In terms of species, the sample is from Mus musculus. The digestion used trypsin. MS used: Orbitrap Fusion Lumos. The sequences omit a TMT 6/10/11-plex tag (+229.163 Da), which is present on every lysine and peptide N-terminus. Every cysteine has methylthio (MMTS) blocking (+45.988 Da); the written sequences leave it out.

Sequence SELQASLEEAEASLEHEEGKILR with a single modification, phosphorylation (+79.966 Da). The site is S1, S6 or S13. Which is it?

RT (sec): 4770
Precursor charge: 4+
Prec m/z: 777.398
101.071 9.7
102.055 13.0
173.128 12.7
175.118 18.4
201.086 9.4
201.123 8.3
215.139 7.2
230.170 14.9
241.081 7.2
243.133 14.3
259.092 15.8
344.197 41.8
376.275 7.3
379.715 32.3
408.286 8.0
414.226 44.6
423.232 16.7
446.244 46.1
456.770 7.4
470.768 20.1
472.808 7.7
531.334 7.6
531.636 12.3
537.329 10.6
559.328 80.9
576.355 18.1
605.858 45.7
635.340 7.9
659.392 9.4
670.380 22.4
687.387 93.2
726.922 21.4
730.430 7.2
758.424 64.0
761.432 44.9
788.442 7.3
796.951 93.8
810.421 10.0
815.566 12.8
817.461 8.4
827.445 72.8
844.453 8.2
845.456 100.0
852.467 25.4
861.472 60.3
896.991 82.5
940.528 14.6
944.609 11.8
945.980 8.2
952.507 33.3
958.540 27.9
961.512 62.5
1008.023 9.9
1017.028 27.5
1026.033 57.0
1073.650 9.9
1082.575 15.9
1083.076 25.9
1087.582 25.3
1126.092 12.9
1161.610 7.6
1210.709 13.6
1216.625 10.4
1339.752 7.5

Judged by b6 at 845.456, b7 at 958.540 and b8 at 1087.582, the fit is to S13 and not to S6. b3 at 559.328, b4 at 687.387 and b6 at 845.456 will fit S13 but will not fit S1. The peptide is SELQASLEEAEAS(ph)LEHEEGKILR, with the modification on S13.

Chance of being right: 99%
Fragment matches: 101.071 Imm-Q | 102.055 Imm-E | 173.128 internal SL-28 | 175.118 y1 | 201.086 internal EA | 201.123 internal SL | 215.139 internal EL-28 | 230.170 tag ion | 241.081 internal EE-18 | 243.133 internal EL | 259.092 internal EE | 408.286 y5^2 | 446.244 b2 | 472.808 y6^2 | 531.334 a3 | 537.329 y7^2 | 559.328 b3 | 605.858 y8^2 | 659.392 a4 | 670.380 y9^2 | 687.387 b4 | 726.922 y10^2 | 730.430 a5 | 758.424 b5 | 761.432 y11-98^2 | 796.951 y12-98^2 | 810.421 y11^2 | 815.566 y5 | 817.461 a6 | 827.445 b6-18 | 845.456 b6 | 861.472 y13-98^2 | 896.991 y14-98^2 | 940.528 b7-18 | 944.609 y6 | 945.980 y14^2 | 958.540 b7 | 961.512 y15-98^2 | 1026.033 y16-98^2 | 1073.650 y7 | 1082.575 y17-98^2 | 1083.076 y17-98^2 isotope | 1087.582 b8 | 1126.092 y18-98^2 | 1161.610 y19-98^2 | 1210.709 y8 | 1216.625 b9 | 1339.752 y9